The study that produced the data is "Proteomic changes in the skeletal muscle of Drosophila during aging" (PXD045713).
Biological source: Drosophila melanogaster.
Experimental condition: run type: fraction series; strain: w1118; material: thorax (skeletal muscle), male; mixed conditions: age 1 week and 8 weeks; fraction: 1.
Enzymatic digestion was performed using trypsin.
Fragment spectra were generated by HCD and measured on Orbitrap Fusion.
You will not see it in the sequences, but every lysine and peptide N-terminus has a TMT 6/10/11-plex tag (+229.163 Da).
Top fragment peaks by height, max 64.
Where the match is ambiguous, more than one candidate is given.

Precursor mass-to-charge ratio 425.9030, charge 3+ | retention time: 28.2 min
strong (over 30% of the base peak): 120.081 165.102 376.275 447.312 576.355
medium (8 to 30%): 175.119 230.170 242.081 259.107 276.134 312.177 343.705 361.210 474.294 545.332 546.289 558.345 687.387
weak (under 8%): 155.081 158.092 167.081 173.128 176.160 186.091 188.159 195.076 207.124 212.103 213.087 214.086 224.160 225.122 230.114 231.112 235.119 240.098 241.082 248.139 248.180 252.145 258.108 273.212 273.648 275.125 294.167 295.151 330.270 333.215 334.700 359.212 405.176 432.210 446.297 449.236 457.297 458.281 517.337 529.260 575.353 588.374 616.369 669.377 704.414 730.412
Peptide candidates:
  MLAANPHHR - 99%
Elemental formula: C52[13C]4H91N18[15N]O13S | Bond coverage: 8 of 8 | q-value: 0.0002 | Protein: Peripheral plasma membrane protein CASK (CASK, Q24210) | Organism: Drosophila melanogaster | Neutral mass: 1274.687 Da | Residues the ladder does not order: none
Fragment matches: {"y1-NH3": 158.092, "y1": 175.119, "y3^2": 225.122, "cleaved tag": 230.170, "y4^2": 273.648, "y2-H2O": 294.167, "y2-NH3": 295.151, "y2": 312.177, "a1": 333.215, "b1": 361.210, "y3-NH3": 432.210, "a2": 446.297, "y3": 449.236, "b2": 474.294, "a3": 517.337, "y4-NH3": 529.260, "b3": 545.332, "y4": 546.289, "a4": 588.374, "b4": 616.369, "b5": 730.412}